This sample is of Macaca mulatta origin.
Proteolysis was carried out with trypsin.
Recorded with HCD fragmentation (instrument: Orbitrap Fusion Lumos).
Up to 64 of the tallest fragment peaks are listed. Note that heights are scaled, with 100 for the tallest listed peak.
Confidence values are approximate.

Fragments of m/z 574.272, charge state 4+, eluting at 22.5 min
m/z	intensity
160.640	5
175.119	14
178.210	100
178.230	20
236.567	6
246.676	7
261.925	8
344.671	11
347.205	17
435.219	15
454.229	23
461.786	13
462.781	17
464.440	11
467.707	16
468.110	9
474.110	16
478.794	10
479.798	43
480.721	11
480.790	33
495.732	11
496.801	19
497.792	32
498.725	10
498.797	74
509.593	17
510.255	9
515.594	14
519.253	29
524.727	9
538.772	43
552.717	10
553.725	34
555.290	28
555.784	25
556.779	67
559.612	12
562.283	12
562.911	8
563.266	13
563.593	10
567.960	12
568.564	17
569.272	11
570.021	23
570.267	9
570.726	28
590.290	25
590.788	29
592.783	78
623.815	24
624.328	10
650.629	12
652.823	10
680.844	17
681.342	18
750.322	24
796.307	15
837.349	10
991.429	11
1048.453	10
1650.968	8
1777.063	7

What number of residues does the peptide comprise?
Number of residues: 21.

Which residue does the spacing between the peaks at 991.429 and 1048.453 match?
Difference 57.024, in line with glycine (G) (residue mass 57.021).

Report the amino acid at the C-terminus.
Arginine [R].

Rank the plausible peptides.
1) RTC[+57.0215]NRPVPQHGGPSC[+57.0215]AGDATR 0.99

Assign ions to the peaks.
y1 +R 175.119
y3 +AT 347.205
y5 +GD 519.253
y6 +A 590.290
y7 +C[+57.0215] 750.322
y8 +S 837.349
y9^2+ +P 467.707
y10 +G 991.429
y11 +G 1048.453
y11^2+ 524.727
b5^2+ 344.671
b9^2+ 555.290
b10^2+ +H 623.815
b11^3+ +G 435.219
b12^2+ +G 680.844
b12^3+ 454.229
b14^3+ +PS 515.594
parent-NH3^4+ 570.021
parent-NH3^4+ 13C 570.267
b12^2+ 13C 681.342

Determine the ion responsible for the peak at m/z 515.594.
Identity of m/z 515.594: b14^3+ - the first 14 residues (RTCNRPVPQHGGPS), charge 3+.

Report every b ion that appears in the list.
b5, b9, b10, b11, b12 and b14.